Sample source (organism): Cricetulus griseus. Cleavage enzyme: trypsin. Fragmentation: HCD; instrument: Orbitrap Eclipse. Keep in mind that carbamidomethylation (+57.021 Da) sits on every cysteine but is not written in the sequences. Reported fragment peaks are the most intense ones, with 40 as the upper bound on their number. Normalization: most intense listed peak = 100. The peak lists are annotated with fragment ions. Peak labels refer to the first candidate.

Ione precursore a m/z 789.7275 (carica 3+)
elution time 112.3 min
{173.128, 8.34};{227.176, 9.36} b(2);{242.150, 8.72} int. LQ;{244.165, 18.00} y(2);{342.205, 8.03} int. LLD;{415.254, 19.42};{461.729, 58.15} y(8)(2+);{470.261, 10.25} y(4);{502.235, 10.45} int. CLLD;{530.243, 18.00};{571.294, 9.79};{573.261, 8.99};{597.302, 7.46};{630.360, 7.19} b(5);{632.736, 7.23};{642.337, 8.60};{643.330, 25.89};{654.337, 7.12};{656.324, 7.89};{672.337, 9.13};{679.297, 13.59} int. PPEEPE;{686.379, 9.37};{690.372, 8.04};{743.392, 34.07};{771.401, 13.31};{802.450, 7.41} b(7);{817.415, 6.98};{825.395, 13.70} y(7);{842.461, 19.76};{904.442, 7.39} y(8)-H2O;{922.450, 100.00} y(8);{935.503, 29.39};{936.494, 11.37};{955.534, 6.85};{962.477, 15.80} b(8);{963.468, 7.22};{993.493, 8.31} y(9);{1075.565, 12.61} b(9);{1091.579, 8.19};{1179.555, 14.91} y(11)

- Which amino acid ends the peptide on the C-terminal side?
  Lysine, symbol K.

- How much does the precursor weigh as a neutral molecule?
  The value is 2366.161 Da, the product of (m/z − 1.00728) and 3.

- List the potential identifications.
  LLQQFTACLLDAAPPEEPEPK
Confidence in the match: probable, 90%
Also possible: none close

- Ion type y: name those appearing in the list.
  y2, y4, y7, y8, y9 and y11.

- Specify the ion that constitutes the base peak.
  What appears at m/z 922.450 is y(8), namely the last 8 residues (PPEEPEPK), charge 1+.

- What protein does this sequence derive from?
  Chromatin assembly factor 1 subunit A (Chaf1a, G3HCF9), residues 666 to 686; the same sequence is also encoded elsewhere (other genes: 2).